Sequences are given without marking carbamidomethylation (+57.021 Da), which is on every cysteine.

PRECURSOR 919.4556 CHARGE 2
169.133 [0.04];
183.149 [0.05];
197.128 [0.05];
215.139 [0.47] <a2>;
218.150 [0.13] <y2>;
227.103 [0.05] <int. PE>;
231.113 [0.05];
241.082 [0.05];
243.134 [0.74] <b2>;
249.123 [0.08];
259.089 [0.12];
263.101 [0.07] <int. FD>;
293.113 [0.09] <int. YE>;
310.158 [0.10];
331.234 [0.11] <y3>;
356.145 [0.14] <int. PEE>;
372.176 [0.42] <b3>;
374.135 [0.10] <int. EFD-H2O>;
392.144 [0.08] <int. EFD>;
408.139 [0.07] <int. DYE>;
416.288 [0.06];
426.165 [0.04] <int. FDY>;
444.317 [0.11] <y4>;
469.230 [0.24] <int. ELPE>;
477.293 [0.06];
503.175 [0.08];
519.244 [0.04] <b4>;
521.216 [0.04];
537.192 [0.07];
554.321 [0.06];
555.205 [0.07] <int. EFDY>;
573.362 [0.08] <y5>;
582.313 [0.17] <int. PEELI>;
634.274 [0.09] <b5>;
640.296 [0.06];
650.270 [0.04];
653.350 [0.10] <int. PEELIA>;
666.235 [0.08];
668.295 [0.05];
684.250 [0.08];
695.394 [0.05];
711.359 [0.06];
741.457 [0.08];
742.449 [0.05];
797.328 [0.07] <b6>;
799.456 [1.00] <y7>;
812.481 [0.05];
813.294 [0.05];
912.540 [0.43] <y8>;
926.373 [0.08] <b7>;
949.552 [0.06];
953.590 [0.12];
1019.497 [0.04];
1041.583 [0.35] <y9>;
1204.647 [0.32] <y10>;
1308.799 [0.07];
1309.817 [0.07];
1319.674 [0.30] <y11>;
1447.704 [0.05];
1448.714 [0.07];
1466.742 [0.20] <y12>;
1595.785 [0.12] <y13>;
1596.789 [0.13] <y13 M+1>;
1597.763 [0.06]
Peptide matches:
1. IEEFDYELPEELIAK [near certain]
Elemental formula: C85H128N16O29; Monoisotopic mass: 1836.9033 Da; Explained intensity: 75%; Backbone bonds with an ion: 11 of 14; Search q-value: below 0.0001; Neutral mass: 1836.897 Da; Residues the ladder does not order: I1-E2, P9-E10, A14-K15

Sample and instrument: Taxon: Aquifex aeolicus. Sample details: strain: VF5; material: cells; medium: SME mineral medium with thiosulfate under H2/CO2; time: late exponential phase; extract: total protein extract (5% SDS), S-Trap digestion. Digestion was done with trypsin. The instrument in this experiment was Q Exactive; ions were fragmented by HCD.